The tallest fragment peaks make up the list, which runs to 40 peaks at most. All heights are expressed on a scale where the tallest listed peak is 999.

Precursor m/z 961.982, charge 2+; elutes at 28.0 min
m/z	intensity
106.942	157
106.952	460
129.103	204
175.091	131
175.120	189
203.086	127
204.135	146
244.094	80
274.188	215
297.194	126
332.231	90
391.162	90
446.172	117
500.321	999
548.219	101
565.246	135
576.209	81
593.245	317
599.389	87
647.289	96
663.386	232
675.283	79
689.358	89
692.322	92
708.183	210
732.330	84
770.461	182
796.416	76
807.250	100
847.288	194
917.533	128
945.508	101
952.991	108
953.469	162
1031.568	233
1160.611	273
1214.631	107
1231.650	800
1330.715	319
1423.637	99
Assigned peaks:
204.135: y2 +GK
332.231: y3 +K
500.321: y5 +PA
599.389: y6 +V
770.461: y8 +GN
917.533: y9 +F
1031.568: y10 +N
1160.611: y11 +E
1231.650: y12 +A
1330.715: y13 +V
796.416: y15(2+) +NF
203.086: b2 +AM
446.172: b4 +EN
593.245: b5 +F
1423.637: b13
129.103: y1-H2O
1214.631: y12-NH3
576.209: b5-NH3
675.283: b6-NH3
175.091: a2
565.246: a5
953.469: precursor-NH3(2+)
244.094: internal-EN
297.194: internal-PAK
391.162: internal-ENF
Peptide: AMENFVAENFGNVPAKGK - 0.99
Modified residues: none | Formula: C85H131N23O26S | Calculated monoisotopic mass: 1921.9356 Da | Intensity explained: 68% | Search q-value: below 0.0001 | Organism: Nitratidesulfovibrio vulgaris | Order not fixed by the main ion series: A1-M2, G11-N12, P14-A15, G17-K18

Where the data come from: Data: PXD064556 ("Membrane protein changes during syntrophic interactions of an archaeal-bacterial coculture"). The study covers Nitratidesulfovibrio vulgaris str. Hildenborough and Methanococcus maripaludis S2. The sample: material: whole cells; medium: CCMA medium, anaerobic, 37 °C; time: stationary phase. Protein digestion was performed with trypsin. Fragment spectra were generated by HCD and measured on Orbitrap Exploris 480.